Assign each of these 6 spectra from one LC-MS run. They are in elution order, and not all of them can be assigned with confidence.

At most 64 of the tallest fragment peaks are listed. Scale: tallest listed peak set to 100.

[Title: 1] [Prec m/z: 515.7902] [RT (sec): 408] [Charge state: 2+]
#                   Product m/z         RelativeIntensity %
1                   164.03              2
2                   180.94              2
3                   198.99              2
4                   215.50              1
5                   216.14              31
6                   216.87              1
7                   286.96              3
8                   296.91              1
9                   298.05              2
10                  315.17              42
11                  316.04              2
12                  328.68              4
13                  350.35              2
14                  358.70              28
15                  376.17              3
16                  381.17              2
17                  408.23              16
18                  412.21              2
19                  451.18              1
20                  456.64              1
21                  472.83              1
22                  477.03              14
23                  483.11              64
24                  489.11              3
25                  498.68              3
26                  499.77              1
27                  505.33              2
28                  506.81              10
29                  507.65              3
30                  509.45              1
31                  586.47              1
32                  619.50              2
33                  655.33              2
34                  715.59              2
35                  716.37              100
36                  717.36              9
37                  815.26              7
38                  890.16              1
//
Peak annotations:
- y1+ +K[TMT6plex], 376.17
- y2+ +E, 505.33
- y3+ +N, 619.50
- y4+ +P, 716.37
- y4++, 358.70
- y5++ +V, 408.23
- b2+ +SQ, 216.14
- b3+ +V, 315.17
- b4+ +P, 412.21
- b6+ +NE, 655.33
- b3-NH3+, 298.05
- prec-H2O++, 506.81
- y4+ 13C, 717.36
Likeliest peptide: SQVPNEK[TMT6plex] [99%]
Share of listed intensity explained: 67%
Cleavages seen: 5 of 6
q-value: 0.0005
Order taken from the database: S1-Q2

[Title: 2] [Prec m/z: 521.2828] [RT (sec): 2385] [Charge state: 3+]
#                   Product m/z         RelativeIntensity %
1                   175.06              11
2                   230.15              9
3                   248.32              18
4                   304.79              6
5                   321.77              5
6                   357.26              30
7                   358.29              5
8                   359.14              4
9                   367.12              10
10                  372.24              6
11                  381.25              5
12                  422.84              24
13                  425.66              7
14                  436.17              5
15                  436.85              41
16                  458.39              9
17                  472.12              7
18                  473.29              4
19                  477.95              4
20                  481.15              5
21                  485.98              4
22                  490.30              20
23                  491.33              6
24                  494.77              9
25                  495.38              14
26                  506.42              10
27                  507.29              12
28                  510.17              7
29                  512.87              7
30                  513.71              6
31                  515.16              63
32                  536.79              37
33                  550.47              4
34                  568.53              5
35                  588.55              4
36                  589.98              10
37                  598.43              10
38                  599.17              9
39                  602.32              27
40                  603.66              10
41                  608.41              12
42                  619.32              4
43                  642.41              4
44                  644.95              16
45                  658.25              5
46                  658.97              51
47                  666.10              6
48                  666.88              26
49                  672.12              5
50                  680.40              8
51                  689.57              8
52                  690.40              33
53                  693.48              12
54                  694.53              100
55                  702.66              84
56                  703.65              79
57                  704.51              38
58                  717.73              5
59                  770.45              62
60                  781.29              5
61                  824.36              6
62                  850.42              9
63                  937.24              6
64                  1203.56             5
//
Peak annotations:
- y1+ +R, 175.06
- y4+ +MLA, 490.30
- y5+ +E, 619.32
- y6+ +A, 690.40
- y8++ +LE[Cation:Na], 477.95
- y10++ +QL, 598.43
- b1+ +[TMT6plex]-H, 367.12
- b2+ +Q, 495.38
- b2++, 248.32
- b3+ +L, 608.41
- b3++, 304.79
- b5++ +LE[Cation:Na], 436.85
- b7++ +AE, 536.79
- b8+ +M, 1203.56
- b9++ +L, 658.97
- b10++ +A, 694.53
- y7-NH3+, 824.36
- a4+, 693.48
- b8++ or y5-NH3+, 602.32
- prec-H2O+++, 515.16
- y4+ 13C, 491.33
Likeliest peptide: [TMT6plex]-HQLLEAEMLAR with a sodium ion in place of a proton (+21.982 Da) (unlocalised) [90%]
Protein's organism: Mus musculus

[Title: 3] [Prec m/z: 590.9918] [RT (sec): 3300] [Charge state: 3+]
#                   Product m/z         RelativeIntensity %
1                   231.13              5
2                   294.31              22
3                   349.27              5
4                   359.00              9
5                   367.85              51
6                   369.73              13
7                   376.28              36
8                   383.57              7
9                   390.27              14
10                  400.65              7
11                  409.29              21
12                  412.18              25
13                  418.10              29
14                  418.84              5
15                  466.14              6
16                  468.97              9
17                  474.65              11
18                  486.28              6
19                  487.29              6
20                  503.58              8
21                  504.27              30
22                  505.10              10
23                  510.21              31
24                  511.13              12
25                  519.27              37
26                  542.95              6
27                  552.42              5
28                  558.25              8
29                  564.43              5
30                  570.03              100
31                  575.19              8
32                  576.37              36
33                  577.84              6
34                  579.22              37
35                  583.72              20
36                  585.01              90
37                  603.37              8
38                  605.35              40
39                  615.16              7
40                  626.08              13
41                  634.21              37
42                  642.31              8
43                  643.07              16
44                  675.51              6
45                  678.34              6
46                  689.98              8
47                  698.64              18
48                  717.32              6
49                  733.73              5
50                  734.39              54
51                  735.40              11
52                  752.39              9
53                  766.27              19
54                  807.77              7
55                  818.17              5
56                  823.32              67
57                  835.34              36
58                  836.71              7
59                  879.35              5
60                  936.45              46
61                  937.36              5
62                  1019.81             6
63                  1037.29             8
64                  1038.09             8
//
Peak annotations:
- y1+ +K[TMT6plex], 376.28
- y2+ +Q, 504.27
- y3+ +T, 605.35
- y4+ +F, 752.39
- y5+ +T[Dehydrated], 835.34
- y5++, 418.10
- y6++ +L, 474.65
- y9++ +NYG, 642.31
- b3+ +[TMT6plex]-VC[Carbamidomethyl]N, 603.37
- b4+ +Y, 766.27
- b5+ +G, 823.32
- b5++, 412.18
- b6+ +L, 936.45
- b6++, 468.97
- b7++ +T[Dehydrated], 510.21
- b8++ +F, 583.72
- b9++ +T, 634.21
- b10++ +Q, 698.64
- y2-H2O+, 486.28
- y4-H2O+, 734.39
- y5-H2O++, 409.29
- y2+ 13C, 505.10
- b6+ 13C, 937.36
Likeliest peptide: [TMT6plex]-VC[Carbamidomethyl]NYGLT[Dehydrated]FTQK[TMT6plex] [70%] or [TMT6plex]-VC[Carbamidomethyl]NYGLTFT[Dehydrated]QK[TMT6plex] [5%]

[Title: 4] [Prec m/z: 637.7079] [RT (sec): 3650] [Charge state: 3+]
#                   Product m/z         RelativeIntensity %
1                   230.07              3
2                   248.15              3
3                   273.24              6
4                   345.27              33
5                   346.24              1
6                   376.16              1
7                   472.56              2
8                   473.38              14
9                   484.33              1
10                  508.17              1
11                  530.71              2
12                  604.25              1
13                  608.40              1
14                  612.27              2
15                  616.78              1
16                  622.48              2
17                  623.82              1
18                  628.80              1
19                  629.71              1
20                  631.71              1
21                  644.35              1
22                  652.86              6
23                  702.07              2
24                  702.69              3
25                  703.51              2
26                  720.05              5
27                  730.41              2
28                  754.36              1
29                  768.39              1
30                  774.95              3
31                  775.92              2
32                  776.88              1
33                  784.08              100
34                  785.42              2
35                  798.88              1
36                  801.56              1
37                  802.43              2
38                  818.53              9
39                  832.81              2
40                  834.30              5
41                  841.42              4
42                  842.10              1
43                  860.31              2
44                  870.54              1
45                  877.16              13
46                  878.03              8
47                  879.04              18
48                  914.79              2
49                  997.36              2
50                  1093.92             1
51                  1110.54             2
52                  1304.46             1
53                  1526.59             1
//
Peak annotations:
- y2+ +PK[TMT6plex], 473.38
- y4+ +TR, 730.41
- y9++, 652.86
- y10++ +V, 702.69
- y11++ +Y, 784.08
- b1+ +[TMT6plex]-N[Deamidated], 345.27
- b5+, 834.30
- b10++, 720.05
- y11-H2O++, 774.95
Likeliest peptide: [TMT6plex]-N[Deamidated]YVLNYLATRPK[TMT6plex] [99%]
Share of listed intensity explained: 59%
Cleavages seen: 6 of 11
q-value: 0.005
Order taken from the database: L4-N5, Y6-A8, T9-R10, P11-K12

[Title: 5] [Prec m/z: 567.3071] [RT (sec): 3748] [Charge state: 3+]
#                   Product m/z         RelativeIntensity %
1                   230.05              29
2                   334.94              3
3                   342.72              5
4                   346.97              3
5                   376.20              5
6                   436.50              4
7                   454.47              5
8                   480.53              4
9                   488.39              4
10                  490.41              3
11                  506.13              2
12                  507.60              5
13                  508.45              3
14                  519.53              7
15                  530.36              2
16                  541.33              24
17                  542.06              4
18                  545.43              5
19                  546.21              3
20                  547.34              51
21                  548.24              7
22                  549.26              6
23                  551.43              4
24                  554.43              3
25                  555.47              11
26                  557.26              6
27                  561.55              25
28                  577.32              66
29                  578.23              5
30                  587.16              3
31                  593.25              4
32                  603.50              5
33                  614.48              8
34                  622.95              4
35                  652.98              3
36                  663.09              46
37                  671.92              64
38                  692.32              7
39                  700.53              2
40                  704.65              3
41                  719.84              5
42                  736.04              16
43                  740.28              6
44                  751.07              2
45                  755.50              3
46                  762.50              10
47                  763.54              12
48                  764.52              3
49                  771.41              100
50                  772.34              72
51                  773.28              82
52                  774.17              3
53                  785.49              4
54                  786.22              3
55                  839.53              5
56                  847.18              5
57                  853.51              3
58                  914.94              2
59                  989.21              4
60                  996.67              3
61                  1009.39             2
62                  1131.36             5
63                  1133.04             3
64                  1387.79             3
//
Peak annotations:
- y1+ +K[TMT6plex], 376.20
- y2+ +N, 490.41
- y3+ +G, 547.34
- y4++ +D[Cation:Na], 342.72
- y7++ +FIY, 554.43
- y9++ +YI, 692.32
- b3+ +[TMT6plex]-SYI, 593.25
- b4+ +F, 740.28
- b5+ +I, 853.51
- b7++ +YD[Cation:Na], 577.32
- b9++ +GN, 663.09
- y3-NH3+, 530.36
- prec-H2O+++, 561.55
- y3+ 13C, 548.24
Likeliest peptide: [TMT6plex]-SYIFIYDGNK[TMT6plex] with a sodium ion in place of a proton (+21.982 Da) (unlocalised) [40%]

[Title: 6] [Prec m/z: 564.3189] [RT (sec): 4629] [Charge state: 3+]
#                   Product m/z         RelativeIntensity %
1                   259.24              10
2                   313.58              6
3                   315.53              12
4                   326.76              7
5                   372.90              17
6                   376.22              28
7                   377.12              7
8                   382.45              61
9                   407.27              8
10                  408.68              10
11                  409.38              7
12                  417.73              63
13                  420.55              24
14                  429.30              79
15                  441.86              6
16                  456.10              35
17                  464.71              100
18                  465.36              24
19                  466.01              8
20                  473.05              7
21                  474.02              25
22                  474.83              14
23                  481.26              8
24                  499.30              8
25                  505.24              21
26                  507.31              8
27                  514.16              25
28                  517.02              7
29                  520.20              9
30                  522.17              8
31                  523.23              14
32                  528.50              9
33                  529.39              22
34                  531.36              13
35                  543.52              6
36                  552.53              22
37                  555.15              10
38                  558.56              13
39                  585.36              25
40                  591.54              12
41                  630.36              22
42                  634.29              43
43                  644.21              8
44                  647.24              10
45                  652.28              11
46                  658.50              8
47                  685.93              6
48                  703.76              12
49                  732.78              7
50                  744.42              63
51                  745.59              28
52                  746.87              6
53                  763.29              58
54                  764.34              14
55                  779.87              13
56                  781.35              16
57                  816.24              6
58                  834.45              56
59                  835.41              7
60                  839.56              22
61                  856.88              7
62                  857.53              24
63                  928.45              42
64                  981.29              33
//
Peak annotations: -
Likeliest peptide: unidentified

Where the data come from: The study's record names Homo sapiens and Mus musculus. Sorted reticulocytes lysed in urea, reduced/alkylated, chloroform-methanol precipitated, Trypsin/LysC digested, TMT labeled, pooled, basic pH reversed-phase fractionated (12 fractions), nanoLC on Accucore C18, Orbitrap Lumos/Ascend with FAIMS in SPS-MS3 mode. Experimental condition: material: sorted blood reticulocytes; method: TMT multiplexed, SPS-MS3 with FAIMS; fraction: BPRP fraction 04. Digested with trypsin. Precursor fragmentation: CID. Fragment m/z values are accurate only to about 0.5.